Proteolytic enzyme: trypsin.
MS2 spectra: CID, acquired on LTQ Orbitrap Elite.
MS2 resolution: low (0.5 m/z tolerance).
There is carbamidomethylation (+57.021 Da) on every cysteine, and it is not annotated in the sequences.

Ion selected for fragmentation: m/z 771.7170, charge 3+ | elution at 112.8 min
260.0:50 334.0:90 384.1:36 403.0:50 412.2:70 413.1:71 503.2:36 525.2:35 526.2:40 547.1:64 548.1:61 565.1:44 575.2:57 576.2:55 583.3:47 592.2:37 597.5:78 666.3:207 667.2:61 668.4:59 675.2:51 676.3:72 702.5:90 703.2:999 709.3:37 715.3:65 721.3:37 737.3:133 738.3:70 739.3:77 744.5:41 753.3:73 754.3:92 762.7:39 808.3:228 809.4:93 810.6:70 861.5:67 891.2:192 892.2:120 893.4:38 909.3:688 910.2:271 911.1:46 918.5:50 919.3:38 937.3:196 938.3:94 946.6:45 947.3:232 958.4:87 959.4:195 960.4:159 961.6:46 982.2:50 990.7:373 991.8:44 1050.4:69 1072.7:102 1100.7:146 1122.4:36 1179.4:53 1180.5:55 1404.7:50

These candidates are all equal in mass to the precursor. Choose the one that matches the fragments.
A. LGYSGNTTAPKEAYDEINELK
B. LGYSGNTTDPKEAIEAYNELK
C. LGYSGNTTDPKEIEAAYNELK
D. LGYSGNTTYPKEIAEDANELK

Result: C, LGYSGNTTDPKEIEAAYNELK.

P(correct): 99%
Assigned peaks: 260.0 y2; 503.2 y4; 666.3 y5; 737.3 y6; 808.3 y7; 937.3 y8; 1050.4 y9; 1179.4 y10; 1404.7 y12; 703.2 y12²⁺; 861.5 y15²⁺; 918.5 y16²⁺; 947.3 y17²⁺; 990.7 y18²⁺; 1100.7 y20²⁺; 334.0 b3; 592.2 b6; 909.3 b9; 753.3 b14²⁺; 403.0 b4-H2O; 675.2 b7-H2O; 676.3 b7-NH3; 891.2 b9-H2O; 667.2 y5+i; 738.3 y6+i; 809.4 y7+i; 892.2 b9-H2O+i; 910.2 b9+i; 938.3 y8+i